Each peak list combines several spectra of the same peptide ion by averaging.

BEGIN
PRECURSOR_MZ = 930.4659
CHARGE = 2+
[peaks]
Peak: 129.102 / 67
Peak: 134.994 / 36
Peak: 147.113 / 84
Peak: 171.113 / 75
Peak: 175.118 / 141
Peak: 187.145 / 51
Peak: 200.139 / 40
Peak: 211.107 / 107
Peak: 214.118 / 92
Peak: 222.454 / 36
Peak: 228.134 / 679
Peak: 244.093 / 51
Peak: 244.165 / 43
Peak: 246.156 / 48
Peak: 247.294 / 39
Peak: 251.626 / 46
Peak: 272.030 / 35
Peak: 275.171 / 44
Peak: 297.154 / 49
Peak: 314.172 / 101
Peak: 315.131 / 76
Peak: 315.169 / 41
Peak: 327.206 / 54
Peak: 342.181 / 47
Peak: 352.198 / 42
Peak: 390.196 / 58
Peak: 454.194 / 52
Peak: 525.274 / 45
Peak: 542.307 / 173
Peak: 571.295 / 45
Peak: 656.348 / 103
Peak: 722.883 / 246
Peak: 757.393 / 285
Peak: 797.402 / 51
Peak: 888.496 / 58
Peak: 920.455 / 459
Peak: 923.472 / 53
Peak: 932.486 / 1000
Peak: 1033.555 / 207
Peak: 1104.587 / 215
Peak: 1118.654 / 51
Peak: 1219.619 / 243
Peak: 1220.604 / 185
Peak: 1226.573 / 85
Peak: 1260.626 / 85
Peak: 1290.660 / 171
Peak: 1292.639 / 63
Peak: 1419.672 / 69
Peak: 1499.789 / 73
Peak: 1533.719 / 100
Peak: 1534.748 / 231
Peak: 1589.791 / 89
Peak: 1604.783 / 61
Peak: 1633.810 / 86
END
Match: VQVNEADALYTNPAQAR - 99%
Intensity explained: 55%; Protein match: D-tagatose-1,6-bisphosphate aldolase subunit GatY (gatY, P0C8J6); Taxon: Escherichia coli
Fragment annotation:
175.118	y1
200.139	a2
211.107	b2-NH3
214.118	internal-VN
228.134	b2
244.093	internal-NE
246.156	y2
297.154	internal-PAQ
315.131	internal-NEA
327.206	b3
342.181	internal-QVN
525.274	y5-NH3
542.307	y5
656.348	y6
757.393	y7
920.455	y8
923.472	b9-NH3
1033.555	y9
1104.587	y10
1219.619	y11
1220.604	y11 iso1
1290.660	y12
1419.672	y13
1533.719	y14

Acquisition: The analysed material came from Escherichia coli. Fragmented by HCD.